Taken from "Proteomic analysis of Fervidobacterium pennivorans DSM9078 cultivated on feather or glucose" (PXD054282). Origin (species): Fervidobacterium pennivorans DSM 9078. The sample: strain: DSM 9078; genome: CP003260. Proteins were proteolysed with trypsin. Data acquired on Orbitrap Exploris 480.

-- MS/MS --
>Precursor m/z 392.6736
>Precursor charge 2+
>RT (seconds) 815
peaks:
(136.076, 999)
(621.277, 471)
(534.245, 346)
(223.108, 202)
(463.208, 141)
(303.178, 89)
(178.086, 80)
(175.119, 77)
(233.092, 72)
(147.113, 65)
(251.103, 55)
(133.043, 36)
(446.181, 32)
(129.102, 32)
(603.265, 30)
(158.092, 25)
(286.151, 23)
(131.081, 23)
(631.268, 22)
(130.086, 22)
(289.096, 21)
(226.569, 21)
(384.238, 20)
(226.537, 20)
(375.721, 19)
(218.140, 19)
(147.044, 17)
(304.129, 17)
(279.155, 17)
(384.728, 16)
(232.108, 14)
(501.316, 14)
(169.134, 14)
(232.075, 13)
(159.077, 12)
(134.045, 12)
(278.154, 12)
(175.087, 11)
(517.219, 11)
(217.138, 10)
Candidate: YSAC[+57.0215]GAR (very high)
Modified residues: carbamidomethylation on C4
Molecular formula: C31H49N11O11S
Taxon: Fervidobacterium pennivorans
Assignments: 131.081 internal SA-28 | 133.043 immonium C(cam) | 136.076 immonium Y | 158.092 y1-17 | 159.077 internal SA | 175.119 y1 | 223.108 a2 | 232.075 internal AC[+57.0215] | 232.108 y4^2+ | 233.092 b2-18 | 251.103 b2 | 286.151 y3-17 | 289.096 internal AC[+57.0215]G | 303.178 y3 | 304.129 b3-18 | 446.181 y4-17 | 463.208 y4 | 517.219 y5-17 | 534.245 y5 | 603.265 y6-18 | 621.277 y6